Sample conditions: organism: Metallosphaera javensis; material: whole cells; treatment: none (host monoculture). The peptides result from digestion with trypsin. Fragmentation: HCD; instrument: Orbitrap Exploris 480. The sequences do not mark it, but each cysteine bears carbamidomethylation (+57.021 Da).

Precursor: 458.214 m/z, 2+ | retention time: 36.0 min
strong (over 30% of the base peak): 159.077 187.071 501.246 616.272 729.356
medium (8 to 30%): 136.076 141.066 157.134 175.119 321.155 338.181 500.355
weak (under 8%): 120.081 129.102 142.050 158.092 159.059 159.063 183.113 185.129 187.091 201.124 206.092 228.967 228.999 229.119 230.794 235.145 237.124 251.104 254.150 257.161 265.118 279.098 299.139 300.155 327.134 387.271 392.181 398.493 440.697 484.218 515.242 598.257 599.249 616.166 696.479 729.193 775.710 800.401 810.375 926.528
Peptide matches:
1) DALDYYR, probability 0.99
Formula: C41H58N10O14 | Matched intensity: 84% | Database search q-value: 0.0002 | Measured neutral mass: 914.413 Da | Order taken from the database: none
Peak identities: immonium Y 136.076, internal-AL-CO 157.134, y(1)-NH3 158.092, a(2) 159.077, y(1) 175.119, internal-AL 185.129, b(2) 187.071, internal-LD-CO 201.124, internal-LD 229.119, internal-DY-CO 251.104, internal-DY 279.098, internal-YY-CO 299.139, b(3) 300.155, y(2)-NH3 321.155, internal-YY 327.134, y(2) 338.181, internal-LDY 392.181, y(3)-NH3 484.218, y(3) 501.246, y(4)-H2O 598.257, y(4)-NH3 599.249, y(4) 616.272, y(5) 729.356, y(6) 800.401
Another precursor seems to contribute: YVGKDDPVLIVR, 3+, precursor 458.60. Ions: y(3) 387.271, y(4) 500.355, y(6) 696.479, y(8) 926.528